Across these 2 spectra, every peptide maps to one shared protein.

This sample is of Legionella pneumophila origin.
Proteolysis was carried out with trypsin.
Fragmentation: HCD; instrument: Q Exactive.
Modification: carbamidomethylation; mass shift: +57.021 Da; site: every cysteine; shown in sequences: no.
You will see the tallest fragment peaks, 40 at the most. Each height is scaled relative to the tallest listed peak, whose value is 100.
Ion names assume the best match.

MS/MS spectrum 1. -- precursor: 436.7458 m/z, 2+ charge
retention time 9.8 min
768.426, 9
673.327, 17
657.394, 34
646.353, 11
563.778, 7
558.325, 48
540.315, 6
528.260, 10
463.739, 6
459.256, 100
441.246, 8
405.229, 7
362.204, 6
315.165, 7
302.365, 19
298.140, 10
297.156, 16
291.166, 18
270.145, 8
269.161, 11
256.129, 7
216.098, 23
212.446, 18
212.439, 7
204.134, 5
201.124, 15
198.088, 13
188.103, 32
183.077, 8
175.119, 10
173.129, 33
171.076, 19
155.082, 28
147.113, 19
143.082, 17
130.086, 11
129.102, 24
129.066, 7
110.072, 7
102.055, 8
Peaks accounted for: 459.256 (y5), 558.325 (y6), 657.394 (y7), 173.129 (internal-TV-CO), 188.103 (a2), 129.102 (y1-H2O), 216.098 (b2), 147.113 (y1), 291.166 (y3), 297.156 (b3-H2O), 201.124 (internal-TV), 198.088 (b2-H2O), 130.086 (y1-NH3), 298.140 (b3-NH3), 441.246 (y5-H2O), 315.165 (b3), 256.129 (internal-PAS), 540.315 (y6-H2O), 362.204 (y4), 204.134 (y2)
Possible peptides:
1. NTVVPASGK - 99%

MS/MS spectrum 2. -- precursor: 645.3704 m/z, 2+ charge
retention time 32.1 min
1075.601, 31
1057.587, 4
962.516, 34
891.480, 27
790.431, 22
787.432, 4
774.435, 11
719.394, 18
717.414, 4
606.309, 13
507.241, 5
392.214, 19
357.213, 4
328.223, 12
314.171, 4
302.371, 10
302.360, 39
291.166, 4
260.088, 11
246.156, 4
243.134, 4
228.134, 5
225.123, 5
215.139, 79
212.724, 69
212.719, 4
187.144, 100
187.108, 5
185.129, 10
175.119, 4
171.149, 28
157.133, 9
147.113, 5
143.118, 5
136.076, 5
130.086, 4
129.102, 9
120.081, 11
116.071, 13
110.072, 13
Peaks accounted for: 187.144 (a2), 215.139 (b2), 962.516 (y10), 1075.601 (y11), 891.480 (y9), 790.431 (y8), 392.214 (y4), 719.394 (y7), 606.309 (y6), 328.223 (b3), 185.129 (internal-IA), 157.133 (internal-IA-CO), 129.102 (y1-H2O), 507.241 (y5), 147.113 (y1), 291.166 (y3), 130.086 (y1-NH3), 357.213 (internal-IATA), 1057.587 (y11-H2O)
Possible peptides:
1. TIIATALVDTGSK - 99%

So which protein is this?
Transcription termination factor Rho (rho, A0A0C9P9X4).

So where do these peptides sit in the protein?
NTVVPASGK (275-283), TIIATALVDTGSK (314-326).

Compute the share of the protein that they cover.
Of the 420 residues in the protein, the peptides cover 22, or 5%.